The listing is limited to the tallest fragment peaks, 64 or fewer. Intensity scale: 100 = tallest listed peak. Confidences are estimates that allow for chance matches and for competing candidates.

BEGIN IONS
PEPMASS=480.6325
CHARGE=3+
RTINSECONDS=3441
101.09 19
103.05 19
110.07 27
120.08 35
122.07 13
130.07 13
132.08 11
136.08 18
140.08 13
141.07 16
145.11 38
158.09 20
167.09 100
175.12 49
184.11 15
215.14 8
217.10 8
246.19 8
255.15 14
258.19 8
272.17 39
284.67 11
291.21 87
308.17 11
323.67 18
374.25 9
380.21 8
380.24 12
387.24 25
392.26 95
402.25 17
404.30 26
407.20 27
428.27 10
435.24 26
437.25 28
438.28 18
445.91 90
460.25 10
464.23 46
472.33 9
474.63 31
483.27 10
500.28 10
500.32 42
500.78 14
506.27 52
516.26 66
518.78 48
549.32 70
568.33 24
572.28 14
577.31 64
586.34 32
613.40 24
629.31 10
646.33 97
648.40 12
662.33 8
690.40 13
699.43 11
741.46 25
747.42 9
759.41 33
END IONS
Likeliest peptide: [+144.1021]-LEILQIH[+57.0215]TK[+144.1021]
Confidence: strong, 90%
Runners-up: none in contention
Modified residues: an iTRAQ 4-plex tag on the N-terminus, carbamidomethylation on H7 and an iTRAQ 4-plex tag on K9
Formula: C60[13C]6H114N16[15N]2O17
Monoisotopic mass: 1438.8751 Da
Mass error: +0.4 ppm
Intensity explained: 32%
Protein match: Transitional endoplasmic reticulum ATPase (VCP, P55072)
Residues: 378-386
Taxon: Homo sapiens
Observed mass: 1438.876 Da
Stretches of unproven order: none
Peaks accounted for: 110.07 = H immonium, 145.11 = whole tag, 258.19 = b1, 284.67 = y3-H2O(2+), 291.21 = y1, 374.25 = y2-H2O, 387.24 = b2, 392.26 = y2, 472.33 = a3, 474.63 = precursor-H2O(3+), 500.32 = b3, 549.32 = LQIH[+57.0215] internal, 568.33 = y3-H2O, 586.34 = y3, 613.40 = b4, 699.43 = y4, 741.46 = b5

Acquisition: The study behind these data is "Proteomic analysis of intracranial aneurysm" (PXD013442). Sample species: Homo sapiens. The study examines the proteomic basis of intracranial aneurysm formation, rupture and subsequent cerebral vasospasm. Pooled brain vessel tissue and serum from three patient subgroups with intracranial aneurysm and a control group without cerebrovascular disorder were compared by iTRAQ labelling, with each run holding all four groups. Conditions of this sample: material: brain vessel tissue; groups in itraq mix: control and three intracranial aneurysm subgroups (pooled). Digested with trypsin. Acquired on LTQ Orbitrap with HCD.